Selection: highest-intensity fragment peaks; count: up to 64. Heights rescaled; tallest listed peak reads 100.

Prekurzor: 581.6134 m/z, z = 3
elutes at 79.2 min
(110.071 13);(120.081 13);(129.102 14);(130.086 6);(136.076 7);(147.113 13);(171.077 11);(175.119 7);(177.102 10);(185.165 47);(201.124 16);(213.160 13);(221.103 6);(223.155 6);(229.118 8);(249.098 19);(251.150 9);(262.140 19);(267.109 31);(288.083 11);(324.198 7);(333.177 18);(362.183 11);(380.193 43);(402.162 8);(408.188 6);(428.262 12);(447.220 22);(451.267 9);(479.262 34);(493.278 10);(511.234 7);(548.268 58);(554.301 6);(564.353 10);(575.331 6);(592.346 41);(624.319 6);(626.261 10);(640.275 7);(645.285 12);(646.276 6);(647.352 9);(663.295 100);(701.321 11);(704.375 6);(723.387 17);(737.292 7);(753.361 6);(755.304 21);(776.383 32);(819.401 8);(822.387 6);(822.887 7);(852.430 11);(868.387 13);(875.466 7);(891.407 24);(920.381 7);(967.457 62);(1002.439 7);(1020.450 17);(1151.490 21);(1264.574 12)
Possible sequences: {"VIEHIMEDLDTNADK": "confident, 99%"}
Modified residues: none; Formula: C73H119N19O28S; Calculated mass: 1741.8193 Da; Matched intensity: 79%; Organism: Homo sapiens; Neutral mass: 1741.818 Da
Ion assignments:
- 663.295: y6
- 967.457: b8
- 548.268: y5
- 185.165: a2
- 380.193: int IEH
- 592.346: b5
- 479.262: b4
- 776.383: y7
- 267.109: int EH
- 891.407: y8
- 447.220: y4
- 1151.490: y10
- 262.140: y2
- 249.098: int EH-H2O
- 333.177: y3
- 1020.450: y9
- 723.387: b6
- 201.124: int DL-CO
- 129.102: y1-H2O
- 147.113: y1
- 110.071: H immonium
- 213.160: b2
- 645.285: y6-H2O
- 1264.574: y11
- 852.430: b7
- 701.321: y12^2
- 362.183: int IEH-H2O
- 564.353: a5
- 493.278: int IEHI
- 251.150: int HI
- 451.267: a4
- 402.162: int DTNA
- 229.118: int DL
- 822.887: y14^2 13C
- 1002.439: y9-H2O
- 511.234: int EHIM
- 130.086: y1-NH3
- 223.155: int HI-CO
- 822.387: y14^2

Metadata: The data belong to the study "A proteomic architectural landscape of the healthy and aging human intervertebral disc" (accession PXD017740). Sample origin: Homo sapiens. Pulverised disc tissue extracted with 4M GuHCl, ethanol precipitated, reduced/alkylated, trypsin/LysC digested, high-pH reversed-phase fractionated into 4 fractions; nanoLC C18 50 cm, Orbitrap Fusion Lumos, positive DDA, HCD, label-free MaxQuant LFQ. Recorded for this sample: material: intervertebral disc; extract: 4M guanidine hydrochloride extract, tryptic peptides; fraction: high pH reversed-phase fraction 2. Protease: trypsin. MS2 spectra: HCD, acquired on Orbitrap Fusion Lumos.